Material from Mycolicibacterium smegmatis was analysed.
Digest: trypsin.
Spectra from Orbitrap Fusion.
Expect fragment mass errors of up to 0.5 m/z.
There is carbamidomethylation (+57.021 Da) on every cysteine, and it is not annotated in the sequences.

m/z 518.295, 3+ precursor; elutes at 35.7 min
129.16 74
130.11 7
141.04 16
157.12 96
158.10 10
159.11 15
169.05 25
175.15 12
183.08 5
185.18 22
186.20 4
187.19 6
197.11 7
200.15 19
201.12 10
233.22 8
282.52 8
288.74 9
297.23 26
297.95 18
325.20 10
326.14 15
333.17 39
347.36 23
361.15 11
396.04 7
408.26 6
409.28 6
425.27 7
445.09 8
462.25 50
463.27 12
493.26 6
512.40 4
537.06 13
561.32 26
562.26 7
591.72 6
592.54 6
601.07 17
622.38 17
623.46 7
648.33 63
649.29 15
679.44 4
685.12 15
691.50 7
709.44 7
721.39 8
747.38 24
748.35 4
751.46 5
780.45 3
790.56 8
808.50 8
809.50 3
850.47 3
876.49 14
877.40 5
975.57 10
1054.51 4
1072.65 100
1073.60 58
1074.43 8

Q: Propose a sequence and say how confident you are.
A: {"ALPAKPVEVSVEGTR": "99%"}

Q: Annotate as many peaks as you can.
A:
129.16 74 ?
130.11 7 ?
141.04 16 ?
157.12 96 a2 or y1-H2O
158.10 10 ?
159.11 15 ?
169.05 25 ?
175.15 12 y1
183.08 5 ?
185.18 22 b2
186.20 4 ?
187.19 6 ?
197.11 7 ?
200.15 19 ?
201.12 10 ?
233.22 8 ?
282.52 8 ?
288.74 9 ?
297.23 26 ?
297.95 18 ?
325.20 10 ?
326.14 15 ?
333.17 39 y3
347.36 23 ?
361.15 11 ?
396.04 7 ?
408.26 6 ?
409.28 6 ?
425.27 7 ?
445.09 8 ?
462.25 50 y4
463.27 12 y4+i
493.26 6 ?
512.40 4 ?
537.06 13 y10²⁺
561.32 26 y5
562.26 7 y5+i
591.72 6 ?
592.54 6 ?
601.07 17 y11²⁺
622.38 17 ?
623.46 7 ?
648.33 63 y6
649.29 15 y6+i
679.44 4 ?
685.12 15 y13²⁺
691.50 7 ?
709.44 7 ?
721.39 8 ?
747.38 24 y7
748.35 4 y7+i
751.46 5 ?
780.45 3 ?
790.56 8 ?
808.50 8 ?
809.50 3 ?
850.47 3 ?
876.49 14 y8
877.40 5 y8+i
975.57 10 y9
1054.51 4 ?
1072.65 100 y10
1073.60 58 y10+i
1074.43 8 ?

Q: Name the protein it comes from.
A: Beta sliding clamp (dnaN, A0QND6), residues 90 to 104.

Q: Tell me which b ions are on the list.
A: b2.

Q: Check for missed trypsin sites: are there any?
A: Missed sites: 0.